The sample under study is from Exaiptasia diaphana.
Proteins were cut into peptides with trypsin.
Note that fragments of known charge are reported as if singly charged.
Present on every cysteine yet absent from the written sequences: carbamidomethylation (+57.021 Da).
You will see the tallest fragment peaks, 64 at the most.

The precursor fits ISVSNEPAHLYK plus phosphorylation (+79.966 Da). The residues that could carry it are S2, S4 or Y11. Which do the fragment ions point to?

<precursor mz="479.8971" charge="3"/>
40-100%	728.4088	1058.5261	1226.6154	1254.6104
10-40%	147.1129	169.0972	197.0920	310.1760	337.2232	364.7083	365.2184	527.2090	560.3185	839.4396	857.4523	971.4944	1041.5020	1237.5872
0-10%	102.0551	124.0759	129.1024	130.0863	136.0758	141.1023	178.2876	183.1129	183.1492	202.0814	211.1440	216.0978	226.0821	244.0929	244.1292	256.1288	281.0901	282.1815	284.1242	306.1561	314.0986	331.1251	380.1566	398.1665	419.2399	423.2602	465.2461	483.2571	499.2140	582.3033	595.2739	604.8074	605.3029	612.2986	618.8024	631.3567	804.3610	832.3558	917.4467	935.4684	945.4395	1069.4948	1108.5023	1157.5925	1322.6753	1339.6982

Looking at b3 at 380.1566, y9 at 1058.5261 and y10 at 1157.5925, the match is with S2, not with S4. Compatible with y6 at 728.4088, y8 at 971.4944 and y9 at 1058.5261: S2. Not compatible: Y11. The site turns out to be S2: IS[Phospho]VSNEPAHLYK.

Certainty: high, 99%
Peak assignments: imm(E) 102.06; y1-H2O 129.10; y1-NH3 130.09; imm(Y) 136.08; internal PA-CO 141.10; y1 147.11; internal PA 169.10; b2-H3PO4 183.11; internal SN 202.08; internal NE-CO 216.10; internal NE-H2O 226.08; internal NE 244.09; b2 281.09; b3-H3PO4 282.18; internal PAH 306.16; y2 310.18; internal SNE 331.13; y6++ 364.71; b3 380.16; internal PAHL 419.24; y3 423.26; b5-H3PO4 483.26; b9-H2O++ 499.21; y4 560.32; internal PAHLY 582.30; b6-H3PO4 612.30; y5 631.36; y6 728.41; y7-H2O 839.44; y7 857.45; b9-H3PO4 917.45; y8 971.49; y9-NH3 1041.50; y9 1058.53; y10 1157.59; y11-H3PO4 1226.62